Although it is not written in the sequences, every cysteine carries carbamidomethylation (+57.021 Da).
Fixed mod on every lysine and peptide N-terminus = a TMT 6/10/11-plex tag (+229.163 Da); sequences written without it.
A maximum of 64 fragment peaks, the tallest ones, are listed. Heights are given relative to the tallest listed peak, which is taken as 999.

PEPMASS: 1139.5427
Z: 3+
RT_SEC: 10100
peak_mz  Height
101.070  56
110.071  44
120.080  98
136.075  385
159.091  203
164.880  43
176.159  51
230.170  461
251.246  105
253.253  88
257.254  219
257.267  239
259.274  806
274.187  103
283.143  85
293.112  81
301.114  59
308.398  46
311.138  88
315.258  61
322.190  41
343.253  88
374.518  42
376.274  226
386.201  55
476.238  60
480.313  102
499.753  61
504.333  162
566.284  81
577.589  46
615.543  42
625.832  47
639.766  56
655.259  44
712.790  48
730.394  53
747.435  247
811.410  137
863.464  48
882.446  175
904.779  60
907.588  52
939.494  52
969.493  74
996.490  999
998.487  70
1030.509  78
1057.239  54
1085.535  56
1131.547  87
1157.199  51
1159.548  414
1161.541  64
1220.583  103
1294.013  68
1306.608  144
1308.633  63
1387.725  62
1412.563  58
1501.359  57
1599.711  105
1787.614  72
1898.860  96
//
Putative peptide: IHSEDANYFYELWTAQGDQGDGWQK
How sure: 90%
Not ruled out: nothing close
Calculated mass: 3415.6151 Da
Precursor mass error: -2.6 ppm
Backbone bonds with an ion: 10 of 24
Protein: Uncharacterized protein (MGAL_10B050746, A0A8B6G4M7)
Position in protein: 288-312
Neutral mass: 3415.606 Da
Order not shown by the fragments: S3-D5, Y10-D21, G22-W23
What each peak is:
immonium Q	101.070
immonium H	110.071
immonium F	120.080
immonium Y	136.075
immonium W	159.091
cleaved tag	230.170
int. YF-CO	283.143
int. YE	293.112
int. DAN	301.114
int. YF	311.138
a1+	315.258
b1+	343.253
y1+	376.274
b2+	480.313
y2+	504.333
y4+	747.435
b5+	811.410
b6+	882.446
b7+	996.490
y7-NH3+	1030.509
b8+	1159.548
b9+	1306.608

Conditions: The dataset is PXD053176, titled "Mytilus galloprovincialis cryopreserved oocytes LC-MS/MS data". Source organism: Mytilus galloprovincialis. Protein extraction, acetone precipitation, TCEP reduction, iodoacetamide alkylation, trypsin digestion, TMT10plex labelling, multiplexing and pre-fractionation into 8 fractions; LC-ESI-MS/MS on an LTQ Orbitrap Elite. Enzyme: trypsin. Spectra from LTQ Orbitrap Elite.